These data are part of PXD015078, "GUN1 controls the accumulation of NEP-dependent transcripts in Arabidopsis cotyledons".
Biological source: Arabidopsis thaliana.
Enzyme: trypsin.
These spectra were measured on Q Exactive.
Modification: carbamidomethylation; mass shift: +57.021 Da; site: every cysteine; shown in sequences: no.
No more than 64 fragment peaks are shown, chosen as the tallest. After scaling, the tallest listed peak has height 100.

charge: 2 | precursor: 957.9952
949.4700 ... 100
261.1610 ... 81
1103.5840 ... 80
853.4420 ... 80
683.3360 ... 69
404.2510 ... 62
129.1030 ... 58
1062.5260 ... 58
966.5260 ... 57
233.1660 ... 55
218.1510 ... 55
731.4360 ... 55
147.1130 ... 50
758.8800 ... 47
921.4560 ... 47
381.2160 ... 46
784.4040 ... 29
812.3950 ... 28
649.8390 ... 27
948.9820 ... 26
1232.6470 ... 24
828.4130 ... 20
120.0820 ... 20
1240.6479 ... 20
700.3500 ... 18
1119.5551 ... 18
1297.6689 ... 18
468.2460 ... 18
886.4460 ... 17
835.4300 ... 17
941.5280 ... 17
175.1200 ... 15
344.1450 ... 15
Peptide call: IFLEDGHHIGISQSYAK - 99%
Mods: none; Elemental formula: C87H131N23O26; Calculated mass: 1913.9636 Da; Error: +6.4 ppm; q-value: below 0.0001; Precursor neutral mass: 1913.976 Da
Annotation: 120.0820 (Imm-F) | 129.1030 (y1-H2O) | 147.1130 (y1) | 218.1510 (y2) | 233.1660 (a2) | 261.1610 (b2) | 381.2160 (y3) | 468.2460 (y4) | 683.3360 (y6) | 758.8800 (b14-H2O²⁺) | 784.4040 (a7) | 812.3950 (b7) | 835.4300 (y8-H2O) | 853.4420 (y8) | 948.9820 (precursor-H2O²⁺) | 966.5260 (y9) | 1062.5260 (b9) | 1103.5840 (y10) | 1119.5551 (b10) | 1232.6470 (b11) | 1240.6479 (y11) | 1297.6689 (y12)